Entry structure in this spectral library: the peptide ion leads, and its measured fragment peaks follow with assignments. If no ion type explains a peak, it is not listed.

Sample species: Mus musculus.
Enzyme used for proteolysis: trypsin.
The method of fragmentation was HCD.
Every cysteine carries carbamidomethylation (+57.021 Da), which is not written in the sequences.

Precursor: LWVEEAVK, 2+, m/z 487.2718
72.081; 22 immonium V
84.081; 34 immonium K-NH3
86.097; 100 immonium L/I
129.102; 33 y1-H2O+
130.086; 13 y1-NH3+
147.113; 27 y1+
159.091; 13 immonium W
272.175; 34 a2+
300.172; 20 b2+
317.218; 8 y3+
446.259; 9 y4+
575.306; 8 y5+
674.371; 30 y6+
860.455; 8 y7+
Chance of being right: 0.99

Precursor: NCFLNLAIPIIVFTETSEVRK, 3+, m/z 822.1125
275.080; 51 b2+
299.171; 29 internal NLA
324.229; 20 internal IPI
412.252; 15 internal LNLA
422.147; 41 b3+
719.395; 16 y6+
759.928; 57 y13++
816.474; 12 y14++
848.450; 20 y7+
949.501; 24 y8+
1026.492; 10 b9-NH3+
1096.566; 39 y9+
1195.627; 25 y10+
1308.691; 18 y11+
1518.851; 100 y13+
Chance of being right: 0.99

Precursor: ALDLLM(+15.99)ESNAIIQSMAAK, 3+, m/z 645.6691
147.113; 20 y1+
157.133; 40 a2+
185.129; 22 b2+
199.181; 20 internal LL-CO
201.123; 15 y2-NH3+
218.150; 9 y2+
227.175; 20 internal LL
229.118; 11 internal LD
242.150; 12 internal IQ
261.125; 7 internal LM(+15.99)
289.187; 15 y3+
290.119; 6 internal SMA
300.155; 31 b3+
329.181; 6 internal IQS
342.203; 10 internal LDL
374.706; 7 y7++
413.240; 13 b4+
420.228; 11 y4+
507.259; 41 y5+
526.321; 10 b5+
617.309; 8 y6-H2O+
618.291; 25 y6-NH3+
635.318; 54 y6+
673.354; 9 b6+
748.402; 100 y7+
861.490; 21 y8+
932.513; 8 y9+
1003.472; 11 b9+
1074.515; 37 b10+
Chance of being right: 0.99

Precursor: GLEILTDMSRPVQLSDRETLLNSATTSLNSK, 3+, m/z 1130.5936
234.144; 53 y2+
300.153; 40 b3+
331.161; 20 y3-NH3+
348.188; 62 y3+
413.240; 26 b4+
461.272; 22 y4+
548.304; 30 y5+
649.355; 24 y6+
750.392; 22 y7+
817.938; 67 y15++
908.474; 21 y9+
942.476; 17 b9-H2O+
1021.020; 16 b18++
1022.515; 27 y10+
1118.562; 17 y11-NH3+
1124.576; 100 precursor-H2O+++
1128.080; 19 b20++
1128.603; 25 y21-H2O++
1184.629; 37 b21++
1241.650; 29 b22++
1320.682; 40 b24++
1324.678; 28 y24++
1421.722; 26 b26++
1424.210; 28 y26-NH3++
1432.720; 27 y26++
1456.727; 31 b27-NH3++
1465.224; 25 b27++
1489.251; 16 y27++
1489.745; 37 y27++ 13C
1521.775; 58 b28++
1578.789; 43 b29++
1622.307; 26 b30++
1755.901; 45 b16+
Chance of being right: 0.98